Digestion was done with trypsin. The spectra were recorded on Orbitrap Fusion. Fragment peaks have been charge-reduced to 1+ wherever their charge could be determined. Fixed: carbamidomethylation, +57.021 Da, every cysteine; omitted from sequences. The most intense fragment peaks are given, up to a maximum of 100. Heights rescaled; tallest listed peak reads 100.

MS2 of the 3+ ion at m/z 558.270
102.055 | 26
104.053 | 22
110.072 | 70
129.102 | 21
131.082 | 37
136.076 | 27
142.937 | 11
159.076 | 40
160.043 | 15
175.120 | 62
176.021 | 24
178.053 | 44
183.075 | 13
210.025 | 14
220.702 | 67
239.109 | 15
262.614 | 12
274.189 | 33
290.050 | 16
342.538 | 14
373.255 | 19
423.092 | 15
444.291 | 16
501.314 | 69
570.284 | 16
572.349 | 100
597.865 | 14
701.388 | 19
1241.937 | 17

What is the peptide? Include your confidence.
TGDEIHTSMEAGAVVR [firm, 99%]

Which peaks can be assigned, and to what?
Imm-E 102.055; Imm-M 104.053; Imm-H 110.072; a2 131.082; b2 159.076; y1 175.120; y2 274.189; y3 373.255; y4 444.291; y5 501.314; y11-H2O++ 570.284; y6 572.349; y7 701.388

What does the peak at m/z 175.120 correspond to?
Ion: y1. m/z: 175.120. Corresponds to the last residue (R), charge 1+.